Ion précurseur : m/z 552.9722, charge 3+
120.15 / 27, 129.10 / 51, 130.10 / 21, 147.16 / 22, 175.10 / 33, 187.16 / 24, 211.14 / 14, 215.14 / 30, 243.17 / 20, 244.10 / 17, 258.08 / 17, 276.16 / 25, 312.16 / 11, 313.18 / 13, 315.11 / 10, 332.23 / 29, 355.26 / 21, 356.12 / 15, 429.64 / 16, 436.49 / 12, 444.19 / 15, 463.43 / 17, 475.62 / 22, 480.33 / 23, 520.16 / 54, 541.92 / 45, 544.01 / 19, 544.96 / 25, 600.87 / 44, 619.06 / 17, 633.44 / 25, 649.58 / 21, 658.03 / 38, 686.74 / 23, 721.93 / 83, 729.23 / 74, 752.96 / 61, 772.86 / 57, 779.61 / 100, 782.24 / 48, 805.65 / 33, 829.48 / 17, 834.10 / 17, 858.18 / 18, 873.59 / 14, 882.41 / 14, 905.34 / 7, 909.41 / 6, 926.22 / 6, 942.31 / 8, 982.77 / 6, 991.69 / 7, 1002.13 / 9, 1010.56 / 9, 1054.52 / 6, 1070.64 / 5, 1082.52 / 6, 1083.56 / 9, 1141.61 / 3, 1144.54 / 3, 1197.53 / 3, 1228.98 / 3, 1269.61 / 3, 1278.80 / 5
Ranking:
- VDQNLQTALELTRR, 0.99
Mods: none | Calculated mass: 1655.8955 Da | Backbone bonds with an ion: 7 of 13 | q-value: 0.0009 | Measured neutral mass: 1655.895 Da | Order not fixed by the main ion series: L5-Q6, A8-R13
Interpreted peaks:
- 175.10: y1+
- 187.16: a2+
- 215.14: b2+
- 313.18: y2-H2O+
- 315.11: a3+
- 429.64: y7++
- 480.33: y8++
- 520.16: y13+++
- 600.87: y10++
- 658.03: y11++
- 721.93: y12++
- 779.61: y13++
- 1070.64: y9-NH3+

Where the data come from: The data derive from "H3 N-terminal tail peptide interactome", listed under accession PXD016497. Organism of origin: Xenopus laevis. The sample: material: egg extract; extract: biotinylated H3.3 N-terminal tail peptide pull-down, streptavidin beads. Digestion was done with trypsin. Acquisition: HCD on Orbitrap Fusion. Fragment tolerance: 0.5 m/z.